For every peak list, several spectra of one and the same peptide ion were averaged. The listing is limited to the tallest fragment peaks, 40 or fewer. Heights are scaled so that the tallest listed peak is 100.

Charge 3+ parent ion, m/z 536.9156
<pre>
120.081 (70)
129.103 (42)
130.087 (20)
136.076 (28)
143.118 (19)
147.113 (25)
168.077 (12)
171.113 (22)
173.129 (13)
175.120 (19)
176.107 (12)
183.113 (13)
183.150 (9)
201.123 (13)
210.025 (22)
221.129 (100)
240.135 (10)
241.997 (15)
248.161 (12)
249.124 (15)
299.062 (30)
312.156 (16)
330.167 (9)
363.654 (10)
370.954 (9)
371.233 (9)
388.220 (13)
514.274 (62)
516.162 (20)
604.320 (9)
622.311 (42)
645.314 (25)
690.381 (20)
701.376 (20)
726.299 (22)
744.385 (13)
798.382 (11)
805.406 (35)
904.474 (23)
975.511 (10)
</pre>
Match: TFATMDHNVS(+27.99)TQTK (tentative, 60%); alternatively TFATMDHNVST(+27.99)QTK (speculative, 25%)
These differ only in where the modification sits.
Source protein: 3-isopropylmalate dehydratase large subunit (leuC, P0A6A6) | Position in protein: 57-70
Matched peaks for the leading candidate:
<pre>
120.081 (70) <Imm-F>
129.103 (42) <y1-H2O>
130.087 (20) <y1-NH3>
136.076 (28) <?>
143.118 (19) <?>
147.113 (25) <y1>
168.077 (12) <?>
171.113 (22) <?>
173.129 (13) <?>
175.120 (19) <?>
176.107 (12) <?>
183.113 (13) <?>
183.150 (9) <?>
201.123 (13) <?>
210.025 (22) <?>
221.129 (100) <a2>
240.135 (10) <?>
241.997 (15) <?>
248.161 (12) <y2>
249.124 (15) <b2>
299.062 (30) <?>
312.156 (16) <?>
330.167 (9) <?>
363.654 (10) <?>
370.954 (9) <?>
371.233 (9) <?>
388.220 (13) <?>
514.274 (62) <?>
516.162 (20) <?>
604.320 (9) <?>
622.311 (42) <?>
645.314 (25) <?>
690.381 (20) <?>
701.376 (20) <?>
726.299 (22) <?>
744.385 (13) <?>
798.382 (11) <?>
805.406 (35) <y7>
904.474 (23) <?>
975.511 (10) <?>
</pre>

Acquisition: Taxon: Escherichia coli. Ion dissociation was performed by HCD.